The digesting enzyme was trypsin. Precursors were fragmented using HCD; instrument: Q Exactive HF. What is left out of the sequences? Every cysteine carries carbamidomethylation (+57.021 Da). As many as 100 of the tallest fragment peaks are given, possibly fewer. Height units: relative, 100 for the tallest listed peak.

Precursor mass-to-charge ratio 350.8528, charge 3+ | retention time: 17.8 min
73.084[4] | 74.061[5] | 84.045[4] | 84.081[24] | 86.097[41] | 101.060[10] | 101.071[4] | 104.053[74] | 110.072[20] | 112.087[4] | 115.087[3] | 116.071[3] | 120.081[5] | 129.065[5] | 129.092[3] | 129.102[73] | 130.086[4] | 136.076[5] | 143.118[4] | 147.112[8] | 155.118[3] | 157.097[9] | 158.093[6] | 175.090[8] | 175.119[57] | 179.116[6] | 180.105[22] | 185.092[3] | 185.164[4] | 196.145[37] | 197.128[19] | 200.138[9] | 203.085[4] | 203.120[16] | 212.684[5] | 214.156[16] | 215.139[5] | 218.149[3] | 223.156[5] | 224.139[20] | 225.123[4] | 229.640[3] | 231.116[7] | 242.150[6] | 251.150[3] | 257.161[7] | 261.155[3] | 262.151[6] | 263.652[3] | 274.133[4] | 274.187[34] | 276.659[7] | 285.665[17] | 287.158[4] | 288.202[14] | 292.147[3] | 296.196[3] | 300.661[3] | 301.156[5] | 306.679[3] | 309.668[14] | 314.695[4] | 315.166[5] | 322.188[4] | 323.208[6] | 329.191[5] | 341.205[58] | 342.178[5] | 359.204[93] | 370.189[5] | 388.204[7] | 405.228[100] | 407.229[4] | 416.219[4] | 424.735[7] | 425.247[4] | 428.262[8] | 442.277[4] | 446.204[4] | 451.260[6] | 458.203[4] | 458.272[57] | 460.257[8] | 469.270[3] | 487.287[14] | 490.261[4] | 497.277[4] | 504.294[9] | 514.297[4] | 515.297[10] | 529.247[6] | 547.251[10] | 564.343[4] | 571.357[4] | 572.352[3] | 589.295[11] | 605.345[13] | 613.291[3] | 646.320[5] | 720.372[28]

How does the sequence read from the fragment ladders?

The precursor ion (m/z 350.8528, charge 3+) has a neutral mass of 1049.537 Da.

Start at 19.018 (water plus a proton) and follow the y series from the C-terminus:
y1 175.119: +156.101 = R
y2 274.187: +99.068 = V
y3 405.228: +131.041 = M
y4 504.294: +99.066 = V
y5 605.345: +101.051 = T
y6 720.372: +115.027 = D
From the final y ion to the full peptide (MH+): 330.17 = a gap (residues unknown)

b series, N-terminal residue first, counted from a proton (1.007):
b2 203.085: +202.078 = a gap consistent with A + M, or D + S, or T + T
b4 446.204: +243.119 = a gap consistent with D + K, or G + W, or R + S
b5 547.251: +101.047 = T
b6 646.320: +99.069 = V
(MH+ - H2O) less the final b ion: 386.21 = a gap (residues unknown)

From b 203.085, y 720.372 and the neutral mass: 128.09 = K

Partial sequence: {202.078}KDTVMVR.

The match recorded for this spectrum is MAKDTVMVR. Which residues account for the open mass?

MA accounts for the 202.078 gap (calc. 202.078).
Whole peptide: calculated 1049.536 Da, measured 1049.537.

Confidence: 0.99
Fragment assignments: 74.061 imm(T), 84.081 imm(K-NH3), 104.053 imm(M), 112.087 imm(R-NH3), 158.093 y(1)-NH3+, 175.090 a(2)+, 175.119 y(1)+, 203.085 b(2)+, 203.120 y(3)++, 257.161 y(2)-NH3+, 274.133 b(5)++, 274.187 y(2)+, 315.166 int AKD, 388.204 y(3)-NH3+, 405.228 y(3)+, 416.219 y(7)-NH3++, 424.735 y(7)++, 446.204 b(4)+, 460.257 y(8)++, 504.294 y(4)+, 529.247 b(5)-H2O+, 547.251 b(5)+, 605.345 y(5)+, 646.320 b(6)+, 720.372 y(6)+